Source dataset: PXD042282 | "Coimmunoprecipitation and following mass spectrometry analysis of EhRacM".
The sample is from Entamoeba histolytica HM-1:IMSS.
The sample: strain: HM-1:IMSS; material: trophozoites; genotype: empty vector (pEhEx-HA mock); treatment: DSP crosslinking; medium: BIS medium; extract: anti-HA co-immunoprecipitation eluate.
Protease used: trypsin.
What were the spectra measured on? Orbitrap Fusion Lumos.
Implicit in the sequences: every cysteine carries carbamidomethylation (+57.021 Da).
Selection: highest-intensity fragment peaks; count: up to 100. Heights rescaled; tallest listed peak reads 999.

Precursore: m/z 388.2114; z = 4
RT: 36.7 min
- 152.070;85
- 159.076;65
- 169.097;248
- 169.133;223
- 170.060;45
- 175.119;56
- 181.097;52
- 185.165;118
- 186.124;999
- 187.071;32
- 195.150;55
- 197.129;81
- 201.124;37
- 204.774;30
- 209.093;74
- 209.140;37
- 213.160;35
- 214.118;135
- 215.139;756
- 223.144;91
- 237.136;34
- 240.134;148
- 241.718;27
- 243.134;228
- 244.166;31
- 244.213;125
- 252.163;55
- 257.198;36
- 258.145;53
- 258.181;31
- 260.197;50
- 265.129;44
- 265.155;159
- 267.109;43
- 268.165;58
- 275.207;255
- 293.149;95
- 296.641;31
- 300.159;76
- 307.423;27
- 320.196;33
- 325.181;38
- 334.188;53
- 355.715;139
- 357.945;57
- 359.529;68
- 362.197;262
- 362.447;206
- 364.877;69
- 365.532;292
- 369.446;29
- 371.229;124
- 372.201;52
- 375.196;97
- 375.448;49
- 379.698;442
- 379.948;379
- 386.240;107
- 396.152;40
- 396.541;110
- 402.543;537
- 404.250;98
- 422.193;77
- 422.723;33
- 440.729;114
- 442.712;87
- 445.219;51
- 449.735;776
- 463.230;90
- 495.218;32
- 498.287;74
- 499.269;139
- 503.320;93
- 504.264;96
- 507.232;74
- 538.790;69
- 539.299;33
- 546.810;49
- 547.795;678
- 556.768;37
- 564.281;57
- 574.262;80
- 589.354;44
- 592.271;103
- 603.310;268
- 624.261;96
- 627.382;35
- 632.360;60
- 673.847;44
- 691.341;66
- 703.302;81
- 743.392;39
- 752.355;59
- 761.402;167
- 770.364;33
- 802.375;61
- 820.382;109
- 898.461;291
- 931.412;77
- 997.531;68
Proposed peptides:
- NVLEPVHEEVEKK	99%
Modifications: none; Molecular formula: C68H112N18O23; Precursor mass error: +1.1 ppm; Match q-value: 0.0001; Protein: Pyruvate, phosphate dikinase (PPDK, P37213); Position in protein: 726-738; Taxon: Entamoeba histolytica; Observed mass: 1548.816 Da; Order taken from the database: N1-V2, L3-E4
Matched peaks:
- a2, 186.124
- b2, 214.118
- y4(2+), 252.163
- y2-H2O, 257.198
- y2-NH3, 258.181
- y2, 275.207
- y7(3+), 300.159
- internal-PVH, 334.188
- y9(3+), 365.532
- y6-H2O(2+), 372.201
- y3-H2O, 386.240
- internal-HEE, 396.152
- y3, 404.250
- y7-H2O(2+), 440.729
- y7(2+), 449.735
- internal-EPVH, 463.230
- internal-VHEE, 495.218
- y8(2+), 499.269
- y4, 503.320
- y9-H2O(2+), 538.790
- y9(2+), 547.795
- internal-PVHEE, 592.271
- y10-H2O(2+), 603.310
- y5, 632.360
- internal-PVHEEV, 691.341
- y6-H2O, 743.392
- y6, 761.402
- y7, 898.461
- y8, 997.531